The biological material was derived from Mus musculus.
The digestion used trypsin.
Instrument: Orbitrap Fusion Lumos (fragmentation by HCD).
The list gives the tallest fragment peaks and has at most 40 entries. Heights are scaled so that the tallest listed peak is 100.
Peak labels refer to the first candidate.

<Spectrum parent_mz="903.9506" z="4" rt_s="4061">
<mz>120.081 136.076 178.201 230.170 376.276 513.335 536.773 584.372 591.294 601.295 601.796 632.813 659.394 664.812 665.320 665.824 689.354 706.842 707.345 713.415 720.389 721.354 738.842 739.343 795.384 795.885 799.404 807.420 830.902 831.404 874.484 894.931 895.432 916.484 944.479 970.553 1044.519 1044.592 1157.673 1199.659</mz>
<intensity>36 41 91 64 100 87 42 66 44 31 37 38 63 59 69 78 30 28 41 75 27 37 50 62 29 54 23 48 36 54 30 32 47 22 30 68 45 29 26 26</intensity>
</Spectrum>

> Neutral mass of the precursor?
The expression (m/z − 1.00728) × 4 evaluates to 3611.773 Da.

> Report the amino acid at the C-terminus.
K, that is, lysine.

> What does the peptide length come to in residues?
The peptide has 28 residues.

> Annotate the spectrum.
m/z 376.276: y1
m/z 513.335: y2
m/z 584.372: y3
m/z 713.415: y4
m/z 970.553: y7
m/z 1199.659: y9
m/z 720.389: b5
m/z 807.420: b6
m/z 944.479: b7
m/z 536.773: b8 2+
m/z 601.295: b9 2+
m/z 665.320: b10 2+
m/z 738.842: b11 2+
m/z 795.384: b12 2+
m/z 830.902: b13 2+
m/z 894.931: b14 2+
m/z 916.484: a7
m/z 120.081: imm. F
m/z 136.076: imm. Y
m/z 230.170: intact tag
m/z 601.796: b9 2+ iso1
m/z 665.824: b10 2+ iso1
m/z 739.343: b11 2+ iso1
m/z 795.885: b12 2+ iso1
m/z 831.404: b13 2+ iso1
m/z 895.432: b14 2+ iso1

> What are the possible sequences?
[TMT6plex]-AYAANSHQEQM[Oxidation]LAQYVESFTQGSIEAHK[TMT6plex] (0.99)
Looks chimeric with: [TMT6plex]-EEGWLAEHM[Oxidation]LILGITNPEGK[TMT6plex], charge 3, m/z 904.49; its peaks: y4 659.394, y6 874.484, b7 1044.519, y8 1044.592, y9 1157.673